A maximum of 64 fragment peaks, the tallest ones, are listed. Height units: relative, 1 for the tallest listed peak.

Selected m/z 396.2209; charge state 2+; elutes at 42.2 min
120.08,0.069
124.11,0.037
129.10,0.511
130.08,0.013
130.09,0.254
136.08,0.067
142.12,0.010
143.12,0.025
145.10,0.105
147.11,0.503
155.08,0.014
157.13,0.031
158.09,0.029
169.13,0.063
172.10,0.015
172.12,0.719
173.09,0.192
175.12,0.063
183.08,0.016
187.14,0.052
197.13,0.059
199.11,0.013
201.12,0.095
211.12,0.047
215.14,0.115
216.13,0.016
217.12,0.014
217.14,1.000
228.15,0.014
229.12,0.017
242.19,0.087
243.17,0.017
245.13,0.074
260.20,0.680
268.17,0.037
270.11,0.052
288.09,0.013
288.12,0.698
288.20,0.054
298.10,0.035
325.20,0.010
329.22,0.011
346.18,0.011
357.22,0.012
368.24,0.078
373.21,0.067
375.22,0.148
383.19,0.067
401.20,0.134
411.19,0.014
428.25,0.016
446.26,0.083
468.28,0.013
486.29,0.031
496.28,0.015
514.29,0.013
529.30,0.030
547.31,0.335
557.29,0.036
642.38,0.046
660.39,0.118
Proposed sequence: MLTADLK [0.99]
Modified residues: none
Precursor mass error: +1.7 ppm
Explained intensity: 76%
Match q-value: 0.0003
Source protein: Alpha-2-macroglobulin family protein (TDE_2137, Q73KT0)
Fragment annotation: y1 = 147.11 | y2 = 260.20 | y3 = 375.22 | y4 = 446.26 | y5 = 547.31 | y6 = 660.39 | b2 = 245.13 | b3 = 346.18 | y1-H2O = 129.10 | y1-NH3 = 130.09 | y2-H2O = 242.19 | y2-NH3 = 243.17 | y3-H2O = 357.22 | y4-H2O = 428.25 | y5-H2O = 529.30 | y6-H2O = 642.38 | a2 = 217.14 | int(TA-CO) = 145.10 | int(TA-H2O) = 155.08 | int(TA) = 173.09 | int(LT-CO) = 187.14 | int(LT-H2O) = 197.13 | int(DL-CO) = 201.12 | int(LT) = 215.14 | int(DL) = 229.12 | int(TAD-H2O) = 270.11 | int(TAD) = 288.12 | int(LTAD) = 401.20

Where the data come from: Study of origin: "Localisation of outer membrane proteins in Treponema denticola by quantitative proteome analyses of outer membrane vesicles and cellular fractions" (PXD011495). In terms of species, the sample is from Treponema denticola ATCC 35405. Label-free proteomics of Treponema denticola outer membrane vesicles and cellular fractions to localise outer membrane proteins and lipoproteins. Whole cell samples are compared with other fractions across replicates. Sample conditions: strain: ATCC 35405. enzyme=trypsin. Fragmentation was carried out by HCD, with Q Exactive as the instrument.